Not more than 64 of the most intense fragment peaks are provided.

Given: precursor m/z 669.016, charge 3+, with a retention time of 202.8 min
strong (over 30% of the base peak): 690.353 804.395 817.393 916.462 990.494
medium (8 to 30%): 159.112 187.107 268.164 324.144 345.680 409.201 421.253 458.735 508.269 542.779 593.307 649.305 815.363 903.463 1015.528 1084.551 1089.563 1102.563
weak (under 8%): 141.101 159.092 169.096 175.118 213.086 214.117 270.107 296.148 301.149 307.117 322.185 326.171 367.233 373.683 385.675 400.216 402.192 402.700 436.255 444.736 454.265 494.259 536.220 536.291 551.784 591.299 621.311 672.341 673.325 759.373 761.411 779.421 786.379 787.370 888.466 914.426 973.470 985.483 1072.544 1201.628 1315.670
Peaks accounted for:
m/z 141.101: internal PA-CO
m/z 159.092: immonium W
m/z 159.112: internal VS-CO
m/z 169.096: internal PA
m/z 175.118: y1+
m/z 187.107: internal VS
m/z 214.117: internal VN
m/z 270.107: internal PGD
m/z 296.148: a2+
m/z 301.149: internal SVN
m/z 322.185: y2+
m/z 324.144: b2+
m/z 345.680: y6++
m/z 400.216: internal VSVN
m/z 402.700: y7++
m/z 421.253: y3+
m/z 458.735: b8++
m/z 508.269: b9++
m/z 542.779: b10-H2O++
m/z 551.784: b10++
m/z 672.341: y6-H2O+
m/z 673.325: y6-NH3+
m/z 690.353: y6+
m/z 786.379: y7-H2O+
m/z 787.370: y7-NH3+
m/z 804.395: y7+
m/z 888.466: a8+
m/z 903.463: y8+
m/z 916.462: b8+
m/z 973.470: y9-NH3+
m/z 990.494: y9+
m/z 1015.528: b9+
m/z 1072.544: y10-NH3+
m/z 1084.551: b10-H2O+
m/z 1089.563: y10+
m/z 1102.563: b10+
m/z 1201.628: b11+
m/z 1315.670: b12+
Match: WHPE[Methyl]IPAAVSVNPGDVFR (leaning)
Precursor neutral mass: 2004.026 Da

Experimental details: The peptides result from digestion with trypsin. Note that the data were acquired on Q Exactive with HCD fragmentation.